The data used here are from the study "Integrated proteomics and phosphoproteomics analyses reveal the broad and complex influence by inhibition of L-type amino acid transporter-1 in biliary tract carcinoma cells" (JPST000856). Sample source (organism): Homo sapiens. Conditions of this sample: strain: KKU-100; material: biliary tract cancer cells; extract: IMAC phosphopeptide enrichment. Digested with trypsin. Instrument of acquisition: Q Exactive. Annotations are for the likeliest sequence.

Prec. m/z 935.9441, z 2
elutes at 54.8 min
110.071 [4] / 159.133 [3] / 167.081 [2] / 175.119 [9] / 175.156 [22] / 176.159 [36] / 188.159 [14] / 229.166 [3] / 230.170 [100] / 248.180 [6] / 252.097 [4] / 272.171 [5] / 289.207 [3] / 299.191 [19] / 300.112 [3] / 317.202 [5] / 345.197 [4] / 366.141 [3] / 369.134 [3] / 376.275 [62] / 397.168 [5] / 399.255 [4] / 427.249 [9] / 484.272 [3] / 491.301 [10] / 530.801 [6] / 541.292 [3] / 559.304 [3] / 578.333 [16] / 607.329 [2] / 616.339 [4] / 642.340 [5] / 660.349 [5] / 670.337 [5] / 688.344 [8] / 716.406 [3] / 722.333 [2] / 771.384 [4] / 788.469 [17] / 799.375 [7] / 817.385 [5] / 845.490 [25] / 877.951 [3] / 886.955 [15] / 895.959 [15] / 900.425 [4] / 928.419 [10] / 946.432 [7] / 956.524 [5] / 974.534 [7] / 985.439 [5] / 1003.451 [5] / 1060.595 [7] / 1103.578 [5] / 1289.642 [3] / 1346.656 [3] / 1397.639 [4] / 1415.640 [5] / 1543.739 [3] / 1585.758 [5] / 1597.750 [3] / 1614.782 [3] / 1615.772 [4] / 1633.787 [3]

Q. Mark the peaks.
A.
376.275: y_1 +K(+229.16)
491.301: y_2 +D
578.333: y_3 +S
788.469: y_5 +PL
845.490: y_6 +G
974.534: y_7 +E
1103.578: y_8 +E
1289.642: y_10 +GE
1346.656: y_11 +G
397.168: b_1 +(+229.16)-S(+79.97)
956.524: y_7-H2O
427.249: b_2-H3PO4
484.272: b_3-H3PO4
541.292: b_4-H3PO4
670.337: b_5-H3PO4
799.375: b_6-H3PO4
928.419: b_7-H3PO4
985.439: b_8-H3PO4
1397.639: b_12-H3PO4
886.955: p-H3PO4^2
230.170: whole tag

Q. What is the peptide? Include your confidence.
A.
#1 (+229.16)-S(+79.97)QGGEEEGPLSDK(+229.16)	0.99